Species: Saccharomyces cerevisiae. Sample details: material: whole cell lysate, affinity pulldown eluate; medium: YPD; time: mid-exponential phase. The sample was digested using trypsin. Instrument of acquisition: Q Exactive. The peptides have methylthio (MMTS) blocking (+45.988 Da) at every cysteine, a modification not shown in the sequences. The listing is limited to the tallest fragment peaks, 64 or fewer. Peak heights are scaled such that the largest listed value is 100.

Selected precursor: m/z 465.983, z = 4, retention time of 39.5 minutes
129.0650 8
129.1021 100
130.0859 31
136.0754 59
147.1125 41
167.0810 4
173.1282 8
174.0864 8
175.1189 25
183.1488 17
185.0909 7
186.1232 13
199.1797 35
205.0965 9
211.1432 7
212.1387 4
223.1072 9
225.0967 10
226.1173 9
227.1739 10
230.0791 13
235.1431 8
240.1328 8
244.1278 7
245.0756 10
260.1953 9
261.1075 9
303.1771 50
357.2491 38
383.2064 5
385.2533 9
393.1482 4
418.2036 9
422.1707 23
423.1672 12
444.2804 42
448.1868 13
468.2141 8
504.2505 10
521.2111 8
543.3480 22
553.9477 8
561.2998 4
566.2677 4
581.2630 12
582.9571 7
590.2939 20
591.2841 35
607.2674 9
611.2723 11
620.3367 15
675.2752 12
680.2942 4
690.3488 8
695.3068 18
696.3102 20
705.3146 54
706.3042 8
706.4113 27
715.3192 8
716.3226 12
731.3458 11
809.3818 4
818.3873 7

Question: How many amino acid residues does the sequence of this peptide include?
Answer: Residues: 16.

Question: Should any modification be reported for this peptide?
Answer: No, none to report.

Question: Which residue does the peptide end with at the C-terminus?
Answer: Lysine, written K.

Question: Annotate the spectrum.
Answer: 147.1125 = y1 +K; 260.1953 = y2 +I; 357.2491 = y3 +P; 444.2804 = y4 +S; 543.3480 = y5 +V; 706.4113 = y6 +Y; 553.9477 = y14³⁺; 582.9571 = y15³⁺ +S; 129.1021 = y1-H2O; 130.0859 = y1-NH3; 174.0864 = a2; 136.0754 = immonium Y

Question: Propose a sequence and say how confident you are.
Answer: NSSHKEDNDKYVSPIK, 0.99

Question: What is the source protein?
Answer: Protein SPA2 (SPA2, P23201), residues 634 to 649.

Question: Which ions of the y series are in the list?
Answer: y1, y2, y3, y4, y5, y6, y14 and y15.